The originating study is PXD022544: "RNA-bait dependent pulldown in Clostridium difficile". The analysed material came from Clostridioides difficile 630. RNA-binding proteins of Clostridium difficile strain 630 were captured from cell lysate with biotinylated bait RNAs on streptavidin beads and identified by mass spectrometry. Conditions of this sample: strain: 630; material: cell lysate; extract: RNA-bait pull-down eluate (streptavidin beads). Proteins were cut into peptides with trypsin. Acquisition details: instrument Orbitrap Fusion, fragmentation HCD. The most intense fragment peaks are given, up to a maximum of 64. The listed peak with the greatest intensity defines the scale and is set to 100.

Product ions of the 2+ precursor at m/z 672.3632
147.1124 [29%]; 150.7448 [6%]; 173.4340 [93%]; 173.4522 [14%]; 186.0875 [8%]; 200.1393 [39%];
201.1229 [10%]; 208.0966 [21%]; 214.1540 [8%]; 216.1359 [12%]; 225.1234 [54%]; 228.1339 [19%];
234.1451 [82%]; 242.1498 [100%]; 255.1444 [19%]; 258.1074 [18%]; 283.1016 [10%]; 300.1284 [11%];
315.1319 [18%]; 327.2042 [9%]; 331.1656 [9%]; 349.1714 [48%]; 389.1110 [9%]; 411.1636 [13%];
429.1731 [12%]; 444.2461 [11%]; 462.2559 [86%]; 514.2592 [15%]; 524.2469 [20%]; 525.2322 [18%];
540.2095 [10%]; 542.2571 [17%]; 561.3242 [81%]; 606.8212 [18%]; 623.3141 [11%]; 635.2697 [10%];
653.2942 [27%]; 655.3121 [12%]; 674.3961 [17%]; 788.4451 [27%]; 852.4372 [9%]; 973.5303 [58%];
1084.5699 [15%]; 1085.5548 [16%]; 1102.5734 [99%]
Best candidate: LQEGQNIVLDSK (firm)
Mods: none; Mass error: +1.9 ppm; Explained intensity: 71%; Backbone bonds with an ion: 8 of 11; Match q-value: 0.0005; Protein: Ribonuclease Z (rnz, Q182M7); Taxon: Clostridioides difficile; Observed mass: 1342.712 Da; Order taken from the database: L1-Q2, G4-Q5, N6-I7
Fragment ions:
147.1124: y1
186.0875: int GQ
200.1393: int NI-CO
214.1540: a2
216.1359: y2-H2O
225.1234: b2-NH3
228.1339: int NI
234.1451: y2
242.1498: b2
258.1074: int QE
300.1284: int GQN
315.1319: int QEG
327.2042: int NIV
349.1714: y3
429.1731: int EGQN
444.2461: y4-H2O
462.2559: y4
561.3242: y5
653.2942: b6-NH3
788.4451: y7
973.5303: y9
1084.5699: y10-H2O
1085.5548: y10-NH3
1102.5734: y10